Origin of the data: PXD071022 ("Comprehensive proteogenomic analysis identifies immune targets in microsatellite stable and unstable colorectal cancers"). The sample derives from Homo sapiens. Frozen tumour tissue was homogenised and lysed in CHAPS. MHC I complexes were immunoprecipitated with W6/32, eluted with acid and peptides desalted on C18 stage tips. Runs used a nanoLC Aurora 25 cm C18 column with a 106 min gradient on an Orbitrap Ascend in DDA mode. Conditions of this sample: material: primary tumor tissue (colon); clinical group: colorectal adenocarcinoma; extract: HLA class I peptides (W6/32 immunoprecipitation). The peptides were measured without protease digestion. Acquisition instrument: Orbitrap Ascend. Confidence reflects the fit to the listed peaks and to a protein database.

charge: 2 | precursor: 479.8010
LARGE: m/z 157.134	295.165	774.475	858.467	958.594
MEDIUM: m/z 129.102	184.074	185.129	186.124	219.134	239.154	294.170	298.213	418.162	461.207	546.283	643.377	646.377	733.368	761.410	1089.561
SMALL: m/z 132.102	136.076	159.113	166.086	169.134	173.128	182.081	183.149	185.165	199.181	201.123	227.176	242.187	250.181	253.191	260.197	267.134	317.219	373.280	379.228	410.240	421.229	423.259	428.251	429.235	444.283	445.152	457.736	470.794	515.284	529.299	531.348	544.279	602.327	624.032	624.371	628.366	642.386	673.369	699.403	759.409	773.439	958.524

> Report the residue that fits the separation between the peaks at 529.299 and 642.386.
The gap is 113.087, which matches leucine or isoleucine (L/I), residue mass 113.084.

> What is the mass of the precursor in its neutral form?
957.587 Da, where the mass equals 2 times (m/z − 1.00728).

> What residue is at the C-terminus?
Leucine or isoleucine (L/I)

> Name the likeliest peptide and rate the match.
ALKDTIGKL
Est. probability: 99%

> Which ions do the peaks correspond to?
y1 132.10; y2 260.20; y3 317.22; y5 531.35; y6 646.38; y7 774.48; y8++ 444.28; b2 185.13; b4 428.25; b5 529.30; b6 642.39; b7 699.40; y2-H2O 242.19; y6-H2O 628.37; y7-NH3++ 379.23; b4-H2O 410.24; b6-H2O 624.37; a2 157.13; p-H2O++ 470.79; p 958.59

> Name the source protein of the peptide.
Outer dense fiber protein 2 (ODF2, Q5BJF6), residues 227 to 235.

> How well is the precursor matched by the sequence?
Since the calculated m/z is 479.8002, the error works out to +1.6 ppm.

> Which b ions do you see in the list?
b2, b4, b5, b6 and b7.